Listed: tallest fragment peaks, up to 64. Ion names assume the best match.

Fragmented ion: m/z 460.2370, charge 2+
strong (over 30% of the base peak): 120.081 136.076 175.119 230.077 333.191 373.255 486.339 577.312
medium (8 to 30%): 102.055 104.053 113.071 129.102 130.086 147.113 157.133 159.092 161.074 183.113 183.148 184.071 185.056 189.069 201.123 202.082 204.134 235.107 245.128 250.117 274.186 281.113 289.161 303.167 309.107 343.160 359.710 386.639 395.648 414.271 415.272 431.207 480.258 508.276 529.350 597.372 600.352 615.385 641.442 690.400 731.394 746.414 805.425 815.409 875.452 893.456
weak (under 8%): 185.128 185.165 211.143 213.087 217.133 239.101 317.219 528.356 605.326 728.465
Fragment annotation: 147.113 [y1] | 333.191 [y2] | 480.258 [y3] | 577.312 [y4] | 289.161 [y4^2] | 690.400 [y5] | 805.425 [y6] | 230.077 [b2] | 343.160 [b3] | 129.102 [y1-18] | 130.086 [y1-17] | 202.082 [a2] | 431.207 [int PFW] | 120.081 [F immonium] | 159.092 [W immonium]
Peptide: NDLPFWK
How sure: firm
Error: -0.5 ppm
Precursor neutral mass: 918.459 Da

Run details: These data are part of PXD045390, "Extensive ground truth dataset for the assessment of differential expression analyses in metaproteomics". The digestion used trypsin. Recorded with HCD fragmentation (instrument: Orbitrap Exploris 480).